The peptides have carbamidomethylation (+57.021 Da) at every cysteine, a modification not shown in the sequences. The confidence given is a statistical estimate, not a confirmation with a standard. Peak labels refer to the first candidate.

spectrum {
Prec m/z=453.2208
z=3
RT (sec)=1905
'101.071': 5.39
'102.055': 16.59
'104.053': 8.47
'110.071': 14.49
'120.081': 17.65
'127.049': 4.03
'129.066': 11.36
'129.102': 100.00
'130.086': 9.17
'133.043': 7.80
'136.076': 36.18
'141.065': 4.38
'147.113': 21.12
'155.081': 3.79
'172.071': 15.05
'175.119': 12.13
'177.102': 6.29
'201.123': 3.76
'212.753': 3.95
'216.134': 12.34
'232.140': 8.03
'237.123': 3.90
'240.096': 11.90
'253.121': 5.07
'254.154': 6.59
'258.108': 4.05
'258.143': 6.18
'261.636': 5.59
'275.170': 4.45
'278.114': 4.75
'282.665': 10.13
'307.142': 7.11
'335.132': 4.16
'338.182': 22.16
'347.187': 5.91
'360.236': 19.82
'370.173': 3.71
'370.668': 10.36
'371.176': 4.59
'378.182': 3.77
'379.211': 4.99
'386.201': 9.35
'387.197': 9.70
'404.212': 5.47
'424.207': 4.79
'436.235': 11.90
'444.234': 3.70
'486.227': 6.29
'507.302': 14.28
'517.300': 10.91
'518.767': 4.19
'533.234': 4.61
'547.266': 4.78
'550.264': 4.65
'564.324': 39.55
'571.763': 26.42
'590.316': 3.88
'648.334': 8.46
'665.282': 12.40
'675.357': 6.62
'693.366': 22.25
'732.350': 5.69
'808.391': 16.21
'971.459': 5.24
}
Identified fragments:
  147.113 y1 +K
  360.236 y3 +GR
  507.302 y4 +F
  254.154 y4^2
  564.324 y5 +G
  282.665 y5^2
  693.366 y6 +E
  347.187 y6^2
  808.391 y7 +D
  971.459 y8 +Y
  486.227 y8^2
  571.763 y10^2 +GN
  424.207 y11^3 +K
  216.134 b2 +SK
  387.197 b4 +GN
  550.264 b5 +Y
  665.282 b6 +D
  129.102 y1-H2O
  130.086 y1-NH3
  675.357 y6-H2O
  338.182 y6-H2O^2
  370.173 b4-NH3
  533.234 b5-NH3
  172.071 int. GN
  278.114 int. NY
  335.132 int. GNY
  102.055 immonium E
  120.081 immonium F
  136.076 immonium Y
Best candidate: SKGNYDEGFGRK (99%)
Error: -1.2 ppm | Cleavages seen: 9 of 11 | From protein: LIM domain-containing protein 2 (Limd2, Q8BGB5) | Residues: 99-110 | Species: Mus musculus

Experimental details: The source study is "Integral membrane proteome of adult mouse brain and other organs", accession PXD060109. Biological source: Mus musculus. Recorded for this sample: genotype: wild type; material: spleen; extract: integral membrane fraction (carbonate-extracted); time: adult. Proteins were subjected to digestion with trypsin.